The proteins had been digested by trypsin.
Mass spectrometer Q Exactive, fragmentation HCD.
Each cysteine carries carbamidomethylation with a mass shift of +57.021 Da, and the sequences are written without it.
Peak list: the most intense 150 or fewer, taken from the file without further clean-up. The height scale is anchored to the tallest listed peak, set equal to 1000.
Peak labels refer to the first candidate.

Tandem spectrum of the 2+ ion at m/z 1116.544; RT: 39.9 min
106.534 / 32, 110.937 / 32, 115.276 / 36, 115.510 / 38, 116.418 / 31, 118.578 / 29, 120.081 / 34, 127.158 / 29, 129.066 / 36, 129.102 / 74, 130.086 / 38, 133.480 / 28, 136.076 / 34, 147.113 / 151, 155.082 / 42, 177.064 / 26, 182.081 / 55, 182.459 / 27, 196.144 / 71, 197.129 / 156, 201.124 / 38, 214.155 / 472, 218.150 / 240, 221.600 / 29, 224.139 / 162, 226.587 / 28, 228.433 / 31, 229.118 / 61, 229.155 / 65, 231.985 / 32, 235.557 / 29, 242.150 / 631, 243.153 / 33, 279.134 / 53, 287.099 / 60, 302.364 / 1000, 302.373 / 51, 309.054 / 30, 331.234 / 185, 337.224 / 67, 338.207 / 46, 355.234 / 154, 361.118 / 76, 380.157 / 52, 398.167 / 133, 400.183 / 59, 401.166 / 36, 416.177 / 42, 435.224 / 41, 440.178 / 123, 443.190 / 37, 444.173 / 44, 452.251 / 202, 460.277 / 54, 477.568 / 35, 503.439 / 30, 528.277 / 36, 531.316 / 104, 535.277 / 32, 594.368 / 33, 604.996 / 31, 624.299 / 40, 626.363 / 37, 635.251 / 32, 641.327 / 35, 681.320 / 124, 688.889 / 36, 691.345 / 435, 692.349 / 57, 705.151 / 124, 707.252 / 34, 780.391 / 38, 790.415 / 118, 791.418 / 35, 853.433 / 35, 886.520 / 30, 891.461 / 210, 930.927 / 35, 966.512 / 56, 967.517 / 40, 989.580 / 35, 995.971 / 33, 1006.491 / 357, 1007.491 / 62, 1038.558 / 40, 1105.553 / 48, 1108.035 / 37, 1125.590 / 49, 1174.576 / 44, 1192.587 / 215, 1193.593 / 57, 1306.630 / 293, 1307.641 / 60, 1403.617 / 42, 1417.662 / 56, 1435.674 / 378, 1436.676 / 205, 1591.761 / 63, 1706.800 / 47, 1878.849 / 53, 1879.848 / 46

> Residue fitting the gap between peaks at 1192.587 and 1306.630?
The spacing comes out at 114.043. That corresponds to asparagine (N), residue mass 114.043.

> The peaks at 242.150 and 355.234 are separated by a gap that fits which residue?
A gap of 113.084 fits leucine or isoleucine (L/I), residue mass 113.084.

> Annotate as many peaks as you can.
mz,ion
147.11,y1 +K
218.15,y2 +A
331.23,y3 +L
460.28,y4 +E
531.32,y5 +A
691.35,y6 +C
790.42,y7 +V
891.46,y8 +T
1006.49,y9 +D
1105.55,y10 +V
1192.59,y11 +S
1306.63,y12 +N
1435.67,y13 +E
1591.76,y15 +GV
1706.80,y16 +N(+0.98)
995.97,y19²⁺ +ING
242.15,b2 +QI
355.23,b3 +I
641.33,b6 +NGN(+0.98)
129.10,y1-H2O
130.09,y1-NH3
201.12,y2-NH3
1174.58,y11-H2O
1417.66,y13-H2O
930.93,y18-NH3²⁺
224.14,b2-H2O
337.22,b3-H2O
338.21,b3-NH3
452.25,b4-NH3
624.30,b6-NH3
681.32,b7-NH3
780.39,b8-NH3
214.16,a2
1108.04,precursor-NH3²⁺
229.12,VE internal
287.10,NGN(+0.98) internal
361.12,CAE internal
400.18,INGN(+0.98) internal
401.17,N(+0.98)GVE internal
416.18,NSVD internal
243.15,b2+i
692.35,y6+i
791.42,y7+i
1007.49,y9+i
1193.59,y11+i
1307.64,y12+i
1436.68,y13+i

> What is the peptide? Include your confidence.
QIINGN(+0.98)GVENSVDTVCAELAK
Conf.: fairly confident, 90%
Other contenders: QIIN(+0.98)GNGVENSVDTVCAELAK (doubtful, 10%)
The fragments leave the site open.